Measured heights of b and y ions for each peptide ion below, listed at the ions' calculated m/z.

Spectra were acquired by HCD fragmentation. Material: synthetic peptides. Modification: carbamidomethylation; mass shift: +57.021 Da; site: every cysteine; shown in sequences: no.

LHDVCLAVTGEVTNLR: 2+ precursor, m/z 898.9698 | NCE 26
175.119; 17 (y1)
251.150; 100 (b2)
366.177; 46 (b3)
465.246; 43 (b4)
625.276; 26 (b5)
738.360; 47 (b6)
788.426; 30 (y7)
809.397; 25 (b7)
842.428; 21 (y15(2+))
889.474; 49 (y8)
908.466; 37 (b8)
988.542; 39 (y9)
1009.514; 18 (b9)
1059.579; 64 (y10)
1172.663; 45 (y11)
1332.694; 70 (y12)
1431.762; 22 (y13)
1546.789; 71 (y14)

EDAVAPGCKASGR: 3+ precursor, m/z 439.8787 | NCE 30
175.119; 2 (y1)
245.077; 5 (b2)
316.114; 3 (b3)
319.172; 3 (y3)
339.671; 4 (y6(2+))
368.182; 11 (y7(2+))
390.210; 11 (y4)
416.708; 100 (y8(2+))
452.227; 56 (y9(2+))
501.761; 5 (y10(2+))
518.305; 7 (y5)
537.280; 5 (y11(2+))
594.793; 1 (y12(2+))
678.335; 6 (y6)
735.357; 13 (y7)
832.409; 11 (y8)
903.447; 2 (y9)

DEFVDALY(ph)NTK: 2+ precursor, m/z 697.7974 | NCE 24
147.113; 9 (y1)
245.077; 43 (b2)
362.203; 3 (y3)
392.145; 47 (b3)
491.214; 12 (b4)
502.228; 2 (y8(2+))
575.763; 20 (y9(2+))
605.233; 27 (y4)
606.241; 6 (b5)
677.278; 6 (b6)
718.317; 20 (y5)
789.354; 24 (y6)
790.362; 24 (b7)
904.381; 100 (y7)
1003.450; 46 (y8)
1150.518; 18 (y9)

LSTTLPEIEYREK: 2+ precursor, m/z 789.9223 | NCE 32
201.123; 4 (b2)
403.219; 6 (b4)
516.303; 2 (b5)
532.275; 14 (y8(2+))
588.817; 3 (y9(2+))
595.320; 8 (y4)
689.864; 2 (y11(2+))
724.362; 5 (y5)
733.380; 2 (y12(2+))
837.446; 6 (y6)
966.489; 4 (y7)
1063.542; 100 (y8)
1176.626; 7 (y9)
1277.674; 4 (y10)
1378.721; 2 (y11)

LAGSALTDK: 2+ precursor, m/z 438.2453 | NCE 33
147.113; 14 (y1)
185.128; 34 (b2)
242.150; 4 (b3)
262.140; 17 (y2)
329.182; 7 (b4)
363.187; 45 (y3)
400.219; 4 (b5)
476.271; 19 (y4)
547.309; 15 (y5)
634.341; 10 (y6)
691.362; 100 (y7)
762.399; 75 (y8)

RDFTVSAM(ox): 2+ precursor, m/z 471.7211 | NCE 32
166.053; 100 (y1)
237.090; 27 (y2)
272.135; 4 (b2)
324.122; 8 (y3)
353.680; 1 (b6(2+))
419.204; 3 (b3)
520.251; 19 (b4)
619.320; 25 (b5)
671.307; 1 (y6)
706.352; 34 (b6)
777.389; 30 (b7)